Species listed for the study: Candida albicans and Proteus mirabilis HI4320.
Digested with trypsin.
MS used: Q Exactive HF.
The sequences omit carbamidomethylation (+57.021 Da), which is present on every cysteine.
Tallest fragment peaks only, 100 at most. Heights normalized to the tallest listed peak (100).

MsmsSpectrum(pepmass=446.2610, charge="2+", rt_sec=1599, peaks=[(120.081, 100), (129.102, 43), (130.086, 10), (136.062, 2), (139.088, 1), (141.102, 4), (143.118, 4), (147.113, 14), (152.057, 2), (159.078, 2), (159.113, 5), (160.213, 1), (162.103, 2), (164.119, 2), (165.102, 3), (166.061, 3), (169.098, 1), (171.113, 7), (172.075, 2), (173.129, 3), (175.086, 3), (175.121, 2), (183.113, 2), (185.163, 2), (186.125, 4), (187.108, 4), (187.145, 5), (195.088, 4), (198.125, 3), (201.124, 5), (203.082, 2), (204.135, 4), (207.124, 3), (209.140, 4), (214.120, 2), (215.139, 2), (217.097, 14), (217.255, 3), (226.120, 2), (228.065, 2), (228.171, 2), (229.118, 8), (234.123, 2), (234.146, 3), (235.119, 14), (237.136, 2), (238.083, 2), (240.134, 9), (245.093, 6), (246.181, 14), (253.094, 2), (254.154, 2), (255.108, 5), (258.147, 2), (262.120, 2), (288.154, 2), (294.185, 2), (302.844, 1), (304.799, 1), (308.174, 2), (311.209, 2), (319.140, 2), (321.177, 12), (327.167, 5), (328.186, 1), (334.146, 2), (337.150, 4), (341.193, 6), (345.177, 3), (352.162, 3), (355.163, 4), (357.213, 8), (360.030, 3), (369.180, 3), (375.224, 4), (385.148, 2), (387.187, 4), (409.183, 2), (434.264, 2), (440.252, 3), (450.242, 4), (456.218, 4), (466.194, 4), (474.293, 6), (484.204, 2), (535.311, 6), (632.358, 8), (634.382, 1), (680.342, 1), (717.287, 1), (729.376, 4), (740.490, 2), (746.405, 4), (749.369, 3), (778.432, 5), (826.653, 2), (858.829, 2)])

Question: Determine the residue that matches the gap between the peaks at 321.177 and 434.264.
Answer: The gap amounts to 113.087; the matching residue is leucine or isoleucine (L/I) at residue mass 113.084.

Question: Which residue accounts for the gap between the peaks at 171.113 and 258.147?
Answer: The gap amounts to 87.034; the matching residue is serine (S) at residue mass 87.032.

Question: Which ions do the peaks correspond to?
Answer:
147.113: y1 +K
234.146: y2 +S
321.177: y3 +S
434.264: y4 +I
535.311: y5 +T
634.382: y6 +V
778.432: y8 +GS
171.113: b2 +LG
258.147: b3 +S
357.213: b4 +V
129.102: y1-H2O
130.086: y1-NH3
240.134: b3-H2O
440.252: b5-H2O
143.118: a2

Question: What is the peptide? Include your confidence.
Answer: LGSVTISSK, probability 0.99

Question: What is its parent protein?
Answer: Large ribosomal subunit protein bL9 (rplI, B4F278, Proteus mirabilis), residues 75 to 83.

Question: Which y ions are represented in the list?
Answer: y1, y2, y3, y4, y5, y6 and y8.